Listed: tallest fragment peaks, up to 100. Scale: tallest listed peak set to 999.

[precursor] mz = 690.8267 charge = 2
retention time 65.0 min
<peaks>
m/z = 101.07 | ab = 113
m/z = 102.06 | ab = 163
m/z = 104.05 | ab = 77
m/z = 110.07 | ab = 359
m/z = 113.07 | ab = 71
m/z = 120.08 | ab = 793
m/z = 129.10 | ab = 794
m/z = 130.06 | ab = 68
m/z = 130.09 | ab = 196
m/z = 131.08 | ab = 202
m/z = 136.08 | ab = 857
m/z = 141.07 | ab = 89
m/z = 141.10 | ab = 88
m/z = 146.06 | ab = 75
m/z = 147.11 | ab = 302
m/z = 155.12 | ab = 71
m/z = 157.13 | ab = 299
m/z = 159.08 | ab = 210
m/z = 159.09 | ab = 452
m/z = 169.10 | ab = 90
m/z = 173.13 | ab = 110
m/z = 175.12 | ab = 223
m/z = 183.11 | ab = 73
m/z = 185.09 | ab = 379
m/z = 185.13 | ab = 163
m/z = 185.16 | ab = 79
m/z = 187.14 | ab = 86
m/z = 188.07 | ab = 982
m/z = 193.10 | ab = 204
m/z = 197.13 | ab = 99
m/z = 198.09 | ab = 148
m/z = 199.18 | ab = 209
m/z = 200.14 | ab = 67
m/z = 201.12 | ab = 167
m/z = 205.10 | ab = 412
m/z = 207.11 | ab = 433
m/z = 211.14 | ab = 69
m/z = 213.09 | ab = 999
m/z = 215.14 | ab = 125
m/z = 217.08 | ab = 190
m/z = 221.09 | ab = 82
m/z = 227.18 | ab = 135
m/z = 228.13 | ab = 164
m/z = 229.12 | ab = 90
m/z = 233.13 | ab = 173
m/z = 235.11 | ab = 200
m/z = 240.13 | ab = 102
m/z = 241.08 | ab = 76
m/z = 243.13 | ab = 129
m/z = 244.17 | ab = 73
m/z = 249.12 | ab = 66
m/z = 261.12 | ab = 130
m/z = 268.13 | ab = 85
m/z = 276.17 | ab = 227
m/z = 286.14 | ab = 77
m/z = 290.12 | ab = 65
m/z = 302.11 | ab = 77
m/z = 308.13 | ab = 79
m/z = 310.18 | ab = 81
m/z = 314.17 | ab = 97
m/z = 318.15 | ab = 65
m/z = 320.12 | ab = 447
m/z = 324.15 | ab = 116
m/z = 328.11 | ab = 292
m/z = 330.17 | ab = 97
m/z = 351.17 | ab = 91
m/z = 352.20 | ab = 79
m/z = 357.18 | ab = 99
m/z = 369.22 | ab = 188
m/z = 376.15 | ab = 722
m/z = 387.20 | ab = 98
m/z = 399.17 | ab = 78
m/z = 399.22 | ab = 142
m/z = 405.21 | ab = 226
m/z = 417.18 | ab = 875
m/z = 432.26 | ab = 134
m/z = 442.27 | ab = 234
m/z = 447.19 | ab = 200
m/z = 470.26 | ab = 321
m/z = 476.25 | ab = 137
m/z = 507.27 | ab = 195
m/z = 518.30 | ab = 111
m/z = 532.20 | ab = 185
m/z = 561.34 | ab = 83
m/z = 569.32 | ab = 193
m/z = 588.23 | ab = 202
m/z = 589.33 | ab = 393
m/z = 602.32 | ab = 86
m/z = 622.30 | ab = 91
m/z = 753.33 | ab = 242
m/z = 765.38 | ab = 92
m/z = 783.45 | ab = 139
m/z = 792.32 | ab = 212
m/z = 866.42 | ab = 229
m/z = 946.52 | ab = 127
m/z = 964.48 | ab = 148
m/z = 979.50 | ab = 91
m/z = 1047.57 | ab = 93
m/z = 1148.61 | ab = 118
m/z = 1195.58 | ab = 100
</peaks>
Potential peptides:
- FKELAPYDPDW	0.99
Molecular formula: C67H89N13O19
Precursor error: -0.7 ppm
Explained intensity: 37%
Bond coverage: 8 of 10
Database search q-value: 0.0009
From protein: Small ribosomal subunit protein eS19A (RpS19a, P39018)
Protein positions: 42-52
Peptide ends: one end was not made by the enzyme
Fragment annotation: {"205.10": "y1", "320.12": "y2", "417.18": "y3", "532.20": "y4", "792.32": "y6", "276.17": "b2", "405.21": "b3", "518.30": "b4", "589.33": "b5", "964.48": "b8", "302.11": "y2-H2O", "399.17": "y3-H2O", "387.20": "b3-H2O", "561.34": "a5", "314.17": "ELA internal", "328.11": "DPD internal", "376.15": "PYD internal", "442.27": "KELA internal", "447.19": "APYD internal", "588.23": "PYDPD internal", "102.06": "imm(E)", "120.08": "imm(F)", "136.08": "imm(Y)", "159.09": "imm(W)"}

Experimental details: The sample was taken from Drosophila melanogaster. The protease here was trypsin. Spectra were acquired by HCD fragmentation; the instrument was Q Exactive.